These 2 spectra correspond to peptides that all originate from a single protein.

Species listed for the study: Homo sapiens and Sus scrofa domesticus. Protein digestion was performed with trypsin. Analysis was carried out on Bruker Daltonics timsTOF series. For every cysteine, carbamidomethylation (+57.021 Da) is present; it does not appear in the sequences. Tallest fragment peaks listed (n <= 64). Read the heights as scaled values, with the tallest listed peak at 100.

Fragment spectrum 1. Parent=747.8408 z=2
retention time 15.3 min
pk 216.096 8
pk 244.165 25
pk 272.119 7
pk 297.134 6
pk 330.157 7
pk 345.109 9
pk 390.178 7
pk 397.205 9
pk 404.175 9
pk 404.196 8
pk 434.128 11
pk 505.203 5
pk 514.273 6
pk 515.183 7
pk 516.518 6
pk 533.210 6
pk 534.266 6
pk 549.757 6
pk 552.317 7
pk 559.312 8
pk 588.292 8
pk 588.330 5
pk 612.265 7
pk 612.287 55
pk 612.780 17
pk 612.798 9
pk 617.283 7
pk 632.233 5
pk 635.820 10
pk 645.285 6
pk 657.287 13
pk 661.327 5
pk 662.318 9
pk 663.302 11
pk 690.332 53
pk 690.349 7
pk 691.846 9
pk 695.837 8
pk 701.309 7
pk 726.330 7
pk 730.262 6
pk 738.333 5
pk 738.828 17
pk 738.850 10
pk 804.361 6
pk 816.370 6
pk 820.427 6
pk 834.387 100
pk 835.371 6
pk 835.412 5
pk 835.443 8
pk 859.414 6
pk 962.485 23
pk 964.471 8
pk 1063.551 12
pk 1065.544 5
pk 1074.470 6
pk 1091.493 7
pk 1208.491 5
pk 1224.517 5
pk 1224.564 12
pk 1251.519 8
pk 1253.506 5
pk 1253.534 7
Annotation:
y2 244.165
b3 272.119
y3 404.196
b5-H2O 515.183
b5 533.210
y5-H2O 588.292
y10^2 612.287
y12^2 690.332
precursor-H2O^2 738.828
y7-H2O 816.370
y7 834.387
y8 962.485
b10-NH3 1074.470
b10 1091.493
b11 1251.519
Proposed sequence: DGVCTKPMTTCPK (99%)

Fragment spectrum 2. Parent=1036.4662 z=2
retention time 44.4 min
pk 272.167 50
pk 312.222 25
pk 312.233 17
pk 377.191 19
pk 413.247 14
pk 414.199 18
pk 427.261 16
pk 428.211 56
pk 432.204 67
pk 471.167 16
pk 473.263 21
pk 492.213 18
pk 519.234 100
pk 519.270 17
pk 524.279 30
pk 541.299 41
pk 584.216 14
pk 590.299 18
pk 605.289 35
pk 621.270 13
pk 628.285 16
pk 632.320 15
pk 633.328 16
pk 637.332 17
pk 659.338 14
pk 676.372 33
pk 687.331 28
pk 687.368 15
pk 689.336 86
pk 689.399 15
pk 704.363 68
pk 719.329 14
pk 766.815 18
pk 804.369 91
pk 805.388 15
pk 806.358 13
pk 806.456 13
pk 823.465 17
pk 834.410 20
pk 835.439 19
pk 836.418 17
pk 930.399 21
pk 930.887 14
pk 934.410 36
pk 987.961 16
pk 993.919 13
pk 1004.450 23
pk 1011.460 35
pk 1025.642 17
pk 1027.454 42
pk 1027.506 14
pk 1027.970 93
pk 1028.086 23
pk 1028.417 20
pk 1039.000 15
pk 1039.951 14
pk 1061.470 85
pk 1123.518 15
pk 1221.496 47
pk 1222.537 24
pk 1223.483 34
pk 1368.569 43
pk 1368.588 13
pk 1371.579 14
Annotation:
b3 312.233
b4 427.261
y3 432.204
internal-YFC 471.167
internal-VDNY 492.213
y4 519.234
b5-NH3 524.279
b5 541.299
y5 632.320
a6 676.372
b6-NH3 687.331
y6 689.336
b6 704.363
y7 804.369
b7-NH3 834.410
y16^2 930.399
y9 1004.450
b8 1011.460
precursor-H2O^2 1027.454
y10 1061.470
y11 1221.496
y12 1368.569
Proposed sequence: VLVDNYFCGAEDGLSCPR (99%)

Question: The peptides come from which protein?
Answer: Mucin-5AC (MUC5AC, P98088, Homo sapiens).